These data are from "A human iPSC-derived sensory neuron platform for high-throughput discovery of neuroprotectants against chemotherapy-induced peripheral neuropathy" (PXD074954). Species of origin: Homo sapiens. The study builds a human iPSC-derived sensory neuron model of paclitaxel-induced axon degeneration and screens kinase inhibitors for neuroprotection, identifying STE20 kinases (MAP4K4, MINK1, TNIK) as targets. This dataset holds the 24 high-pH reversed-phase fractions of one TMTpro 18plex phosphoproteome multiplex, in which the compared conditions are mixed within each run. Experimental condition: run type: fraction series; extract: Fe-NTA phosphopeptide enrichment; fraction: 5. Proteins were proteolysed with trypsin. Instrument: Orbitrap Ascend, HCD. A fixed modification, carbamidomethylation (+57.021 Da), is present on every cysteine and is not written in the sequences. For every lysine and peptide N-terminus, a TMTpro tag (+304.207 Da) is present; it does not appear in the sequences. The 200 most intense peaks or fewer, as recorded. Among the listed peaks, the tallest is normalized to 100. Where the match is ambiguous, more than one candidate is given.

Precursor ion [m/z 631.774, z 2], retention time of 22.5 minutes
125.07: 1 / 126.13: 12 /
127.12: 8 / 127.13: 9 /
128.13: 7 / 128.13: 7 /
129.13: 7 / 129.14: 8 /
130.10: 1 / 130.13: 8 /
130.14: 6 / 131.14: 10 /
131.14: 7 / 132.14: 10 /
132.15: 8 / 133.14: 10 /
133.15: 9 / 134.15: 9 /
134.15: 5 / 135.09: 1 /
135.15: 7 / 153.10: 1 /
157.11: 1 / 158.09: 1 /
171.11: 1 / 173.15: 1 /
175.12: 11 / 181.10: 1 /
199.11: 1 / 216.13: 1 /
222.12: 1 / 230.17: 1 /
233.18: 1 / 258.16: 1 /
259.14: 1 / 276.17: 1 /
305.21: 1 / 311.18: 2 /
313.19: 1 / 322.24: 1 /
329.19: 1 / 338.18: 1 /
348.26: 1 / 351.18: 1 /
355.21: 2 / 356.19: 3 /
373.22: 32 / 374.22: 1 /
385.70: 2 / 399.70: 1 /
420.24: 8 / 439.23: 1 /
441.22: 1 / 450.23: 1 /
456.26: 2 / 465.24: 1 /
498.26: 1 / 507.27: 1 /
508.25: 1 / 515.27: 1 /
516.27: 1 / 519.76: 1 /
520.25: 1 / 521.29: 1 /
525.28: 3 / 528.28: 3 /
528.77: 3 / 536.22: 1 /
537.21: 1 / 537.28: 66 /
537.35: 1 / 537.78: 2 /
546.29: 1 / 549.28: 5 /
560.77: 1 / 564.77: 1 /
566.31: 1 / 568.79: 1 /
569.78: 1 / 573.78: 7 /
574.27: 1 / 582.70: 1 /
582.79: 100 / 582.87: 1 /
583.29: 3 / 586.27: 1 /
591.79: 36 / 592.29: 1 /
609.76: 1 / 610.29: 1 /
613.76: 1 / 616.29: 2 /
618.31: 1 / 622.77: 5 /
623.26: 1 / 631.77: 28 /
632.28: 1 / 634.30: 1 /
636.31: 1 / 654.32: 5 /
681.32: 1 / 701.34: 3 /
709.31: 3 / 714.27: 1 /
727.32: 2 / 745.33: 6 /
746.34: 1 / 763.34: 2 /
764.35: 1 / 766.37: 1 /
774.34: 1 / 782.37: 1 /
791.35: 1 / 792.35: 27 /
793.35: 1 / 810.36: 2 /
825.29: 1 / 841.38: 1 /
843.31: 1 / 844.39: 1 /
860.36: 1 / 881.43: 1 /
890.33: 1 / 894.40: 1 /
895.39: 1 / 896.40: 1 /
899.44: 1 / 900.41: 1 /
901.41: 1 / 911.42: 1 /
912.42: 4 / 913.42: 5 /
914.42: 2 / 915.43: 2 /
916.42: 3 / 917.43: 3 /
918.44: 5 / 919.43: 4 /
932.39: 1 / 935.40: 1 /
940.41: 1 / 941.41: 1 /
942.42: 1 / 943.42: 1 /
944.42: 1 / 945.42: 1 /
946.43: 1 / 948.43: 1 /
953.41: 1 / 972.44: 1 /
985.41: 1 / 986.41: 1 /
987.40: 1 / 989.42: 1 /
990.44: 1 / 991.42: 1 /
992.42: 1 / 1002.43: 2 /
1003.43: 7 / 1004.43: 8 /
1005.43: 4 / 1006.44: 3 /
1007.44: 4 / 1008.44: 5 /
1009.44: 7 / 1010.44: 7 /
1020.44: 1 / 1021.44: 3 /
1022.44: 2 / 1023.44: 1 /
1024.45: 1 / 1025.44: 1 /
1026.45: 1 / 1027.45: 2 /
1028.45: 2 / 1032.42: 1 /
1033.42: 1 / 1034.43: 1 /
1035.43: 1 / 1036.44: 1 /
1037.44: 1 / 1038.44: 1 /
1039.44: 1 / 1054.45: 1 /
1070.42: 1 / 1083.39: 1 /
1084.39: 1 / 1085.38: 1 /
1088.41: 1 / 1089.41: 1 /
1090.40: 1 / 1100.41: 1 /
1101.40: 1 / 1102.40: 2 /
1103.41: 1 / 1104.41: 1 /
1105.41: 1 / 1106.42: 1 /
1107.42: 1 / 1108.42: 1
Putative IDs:
1. DECT(ph)PTR, very high
Modified residues: phosphorylation on T4 | Intensity explained: 58% | Cleavages seen: 6 of 6 | Taxon: Homo sapiens | Measured neutral mass: 1261.533 Da
Assigned peaks: 582.79 p-H3PO4++, 373.22 y3, 631.77 p++, 792.35 b4-H3PO4, 126.13 tag reporter, 175.12 y1, 133.14 tag reporter, 132.14 tag reporter, 131.14 tag reporter, 134.15 tag reporter, 133.15 tag reporter, 127.13 tag reporter, 420.24 b1, 132.15 tag reporter, 127.12 tag reporter, 130.13 tag reporter, 129.14 tag reporter, 129.13 tag reporter, 131.14 tag reporter, 135.15 tag reporter, 128.13 tag reporter, 128.13 tag reporter, 745.33 y6-H3PO4, 130.14 tag reporter, 549.28 b2, 134.15 tag reporter, 622.77 p-H2O++, 583.29 p-H3PO4++ iso1, 356.19 y3-NH3, 709.31 b3, 355.21 y3-H2O, 456.26 y4-H3PO4, 616.29 y5-H3PO4, 158.09 y1-NH3, 521.29 a2, 681.32 a3, 843.31 y6, 171.11 int PT-CO, 199.11 int PT, 1070.42 b6-H2O, 259.14 y2-NH3, 374.22 y3 iso1, 632.28 p++ iso1, 825.29 y6-H2O, 181.10 int PT-H2O, 536.22 y4-H2O, 793.35 b4-H3PO4 iso1, 157.11 y1-H2O, 276.17 y2, 746.34 y6-H3PO4 iso1, 305.21 tag ion, 714.27 y5, 258.16 y2-H2O, 890.33 b4, 537.21 y4-NH3